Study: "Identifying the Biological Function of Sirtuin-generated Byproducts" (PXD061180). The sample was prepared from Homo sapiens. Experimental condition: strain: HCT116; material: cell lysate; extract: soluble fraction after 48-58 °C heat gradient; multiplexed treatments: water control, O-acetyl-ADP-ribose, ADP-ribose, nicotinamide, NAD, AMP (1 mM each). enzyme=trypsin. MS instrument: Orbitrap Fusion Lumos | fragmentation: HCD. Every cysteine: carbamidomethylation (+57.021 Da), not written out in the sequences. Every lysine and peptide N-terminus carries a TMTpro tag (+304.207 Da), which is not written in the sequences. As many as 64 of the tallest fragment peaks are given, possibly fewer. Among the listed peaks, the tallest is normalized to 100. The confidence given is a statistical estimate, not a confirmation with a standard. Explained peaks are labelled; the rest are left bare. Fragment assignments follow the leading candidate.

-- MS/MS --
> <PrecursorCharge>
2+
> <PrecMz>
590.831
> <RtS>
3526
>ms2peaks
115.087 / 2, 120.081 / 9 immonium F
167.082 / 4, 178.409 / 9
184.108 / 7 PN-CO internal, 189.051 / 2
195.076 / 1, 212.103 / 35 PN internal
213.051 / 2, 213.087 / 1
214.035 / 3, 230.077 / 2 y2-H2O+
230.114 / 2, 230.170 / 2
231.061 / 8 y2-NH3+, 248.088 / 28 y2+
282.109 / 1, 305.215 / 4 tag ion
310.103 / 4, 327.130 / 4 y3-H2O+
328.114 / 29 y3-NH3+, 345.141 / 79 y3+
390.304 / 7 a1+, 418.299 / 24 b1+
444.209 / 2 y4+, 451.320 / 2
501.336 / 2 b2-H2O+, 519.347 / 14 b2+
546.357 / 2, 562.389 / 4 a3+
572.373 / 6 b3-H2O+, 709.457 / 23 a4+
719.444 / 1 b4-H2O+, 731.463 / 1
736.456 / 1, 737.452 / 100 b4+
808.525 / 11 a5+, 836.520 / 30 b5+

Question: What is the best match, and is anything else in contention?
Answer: ITAFVPND, 99%